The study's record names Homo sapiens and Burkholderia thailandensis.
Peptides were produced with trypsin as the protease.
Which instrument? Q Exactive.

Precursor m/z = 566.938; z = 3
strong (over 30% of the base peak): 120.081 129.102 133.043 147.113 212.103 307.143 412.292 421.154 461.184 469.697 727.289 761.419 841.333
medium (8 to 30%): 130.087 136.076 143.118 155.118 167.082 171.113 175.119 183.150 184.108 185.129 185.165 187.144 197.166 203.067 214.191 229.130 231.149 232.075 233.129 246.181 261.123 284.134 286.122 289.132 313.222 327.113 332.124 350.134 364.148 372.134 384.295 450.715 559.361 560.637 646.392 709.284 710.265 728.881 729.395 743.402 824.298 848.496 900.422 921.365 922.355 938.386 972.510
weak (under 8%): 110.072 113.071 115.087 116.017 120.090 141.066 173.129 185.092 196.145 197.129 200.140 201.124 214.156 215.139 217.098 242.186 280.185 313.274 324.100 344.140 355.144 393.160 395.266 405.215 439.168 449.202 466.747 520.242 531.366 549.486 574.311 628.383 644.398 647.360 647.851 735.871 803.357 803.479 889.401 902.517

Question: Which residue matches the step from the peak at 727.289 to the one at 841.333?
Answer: A difference of 114.044 is observed; it matches asparagine (N), residue mass 114.043.

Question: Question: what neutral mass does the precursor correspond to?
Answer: In daltons, 1697.792, from (m/z − 1.00728) × 3.

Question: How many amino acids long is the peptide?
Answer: Peptide length = 14 residues.

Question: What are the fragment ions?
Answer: 120.081 [Imm-F], 129.102 [y1-H2O], 130.087 [y1-NH3], 133.043 [Imm-C(cam)], 136.076 [Imm-Y], 143.118 [internal AV-CO], 147.113 [y1], 171.113 [internal AV], 184.108 [internal PN-CO], 185.129 [internal IA], 203.067 [internal SD], 212.103 [internal PN], 214.191 [a2], 233.129 [internal PY-CO], 242.186 [b2], 261.123 [internal PY], 280.185 [b5++], 284.134 [y4++], 289.132 [y2-H2O], 307.143 [y2], 313.222 [b3], 324.100 [internal YC[Carbamidomethyl]], 332.124 [internal FSD-H2O], 350.134 [internal FSD], 364.148 [y5++], 372.134 [internal PNC[Carbamidomethyl]], 384.295 [a4], 395.266 [b4-NH3], 405.215 [internal AVFS], 412.292 [b4], 421.154 [internal C[Carbamidomethyl]PY], 449.202 [internal VFSD], 461.184 [y7-NH3++], 469.697 [y7++], 531.366 [a5], 559.361 [b5], 628.383 [b6-H2O], 646.392 [b6], 710.265 [y5-NH3], 727.289 [y5], 743.402 [b7-H2O], 761.419 [b7], 841.333 [y6], 921.365 [y7-NH3], 938.386 [y7], 972.510 [b9]

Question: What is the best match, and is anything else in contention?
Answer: KIAVFSDPNC[Carbamidomethyl]PYC[Carbamidomethyl]K (prob. 99%)

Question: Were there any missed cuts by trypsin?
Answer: Uncut after K1; total 1.

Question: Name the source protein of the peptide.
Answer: Thiol:disulfide interchange protein (C7S16_4102, A0AAW9CTA6, Burkholderia thailandensis), residues 122 to 135.

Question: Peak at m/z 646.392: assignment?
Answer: At m/z 646.392 the ion is b6, which denotes the first 6 residues (KIAVFS), charge 1+.